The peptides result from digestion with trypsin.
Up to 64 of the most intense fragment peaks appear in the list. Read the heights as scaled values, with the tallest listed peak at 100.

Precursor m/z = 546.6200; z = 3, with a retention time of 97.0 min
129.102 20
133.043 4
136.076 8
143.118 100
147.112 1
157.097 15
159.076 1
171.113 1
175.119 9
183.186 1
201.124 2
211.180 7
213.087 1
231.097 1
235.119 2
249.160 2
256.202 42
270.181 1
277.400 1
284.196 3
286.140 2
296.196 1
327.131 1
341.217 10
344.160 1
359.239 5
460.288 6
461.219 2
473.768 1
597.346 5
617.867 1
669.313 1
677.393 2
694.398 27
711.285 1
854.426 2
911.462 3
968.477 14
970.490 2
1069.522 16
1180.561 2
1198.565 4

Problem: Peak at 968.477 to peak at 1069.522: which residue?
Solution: The gap is 101.045, which matches threonine (T), residue mass 101.048.

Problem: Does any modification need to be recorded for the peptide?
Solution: Yes, record carbamidomethylation on the N-terminus and carbamidomethylation on C9.

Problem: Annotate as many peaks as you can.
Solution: y1 = 175.119; y3 = 359.239; y4 = 460.288; y5 = 597.346; y6 = 694.398; y7 = 854.426; y8 = 911.462; y9 = 968.477; y10 = 1069.522; y11 = 1198.565; b1 = 171.113; b2 = 284.196; b3 = 341.217; y11-H2O = 1180.561; y13-NH3²⁺ = 669.313; a1 = 143.118; a2 = 256.202; int GV-CO = 129.102; int GV = 157.097; int TG = 159.076; int ET-H2O = 213.087; int ET = 231.097; int PH = 235.119; int IGV = 270.181; int GVE = 286.140; immonium C(cam) = 133.043

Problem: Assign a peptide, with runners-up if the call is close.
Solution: (cam)-IIGVETGGC(cam)PHTAIR, 90%

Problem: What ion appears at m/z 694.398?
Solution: The ion observed at m/z 694.398 is y6. It represents the last 6 residues (PHTAIR), charge 1+.

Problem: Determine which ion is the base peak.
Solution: You are looking at a1 at m/z 143.118, which corresponds to the first residue (I), charge 1+, minus CO.

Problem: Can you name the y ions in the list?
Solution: y1, y3, y4, y5, y6, y7, y8, y9, y10 and y11.

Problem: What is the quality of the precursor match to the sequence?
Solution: From the calculated m/z, 546.6191, an error of +1.6 ppm follows.